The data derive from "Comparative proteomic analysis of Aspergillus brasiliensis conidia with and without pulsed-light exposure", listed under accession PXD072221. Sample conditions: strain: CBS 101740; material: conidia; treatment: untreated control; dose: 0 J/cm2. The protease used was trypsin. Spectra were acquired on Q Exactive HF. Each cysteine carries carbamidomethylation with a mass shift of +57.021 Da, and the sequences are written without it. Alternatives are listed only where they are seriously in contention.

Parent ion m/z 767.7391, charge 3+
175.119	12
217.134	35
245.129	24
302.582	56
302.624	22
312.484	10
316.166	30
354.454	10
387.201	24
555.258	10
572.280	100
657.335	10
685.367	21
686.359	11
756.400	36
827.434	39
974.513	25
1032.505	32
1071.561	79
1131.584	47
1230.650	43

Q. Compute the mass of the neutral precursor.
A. 2300.195 Da; that is (m/z − 1.00728) times 3.

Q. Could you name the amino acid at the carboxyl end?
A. It is arginine (R).

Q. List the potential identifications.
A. KGLGWDLDFVVPFAAIPENGR
Chance of being right: 99%
Runners-up: none

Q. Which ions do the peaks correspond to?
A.
  175.119 y1+
  217.134 int(PF-CO)
  245.129 int(PF)
  316.166 int(PFA)
  387.201 int(PFAA)
  555.258 y5-NH3+
  572.280 y5+
  657.335 b6+
  685.367 y6+
  756.400 y7+
  827.434 y8+
  974.513 y9+
  1032.505 b9+
  1071.561 y10+
  1131.584 b10+
  1230.650 b11+

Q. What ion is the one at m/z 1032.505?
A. Identity of m/z 1032.505: b9+ - the first 9 residues (KGLGWDLDF), charge 1+.

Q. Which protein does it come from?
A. Fatty acid synthase subunit alpha (ASPBRDRAFT_205359, A0A1L9UUG5), residues 734 to 754.

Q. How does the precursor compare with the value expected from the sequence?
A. The m/z should be 767.7391 in theory, so the error is +0.1 ppm.

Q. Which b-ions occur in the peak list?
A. b6, b9, b10 and b11.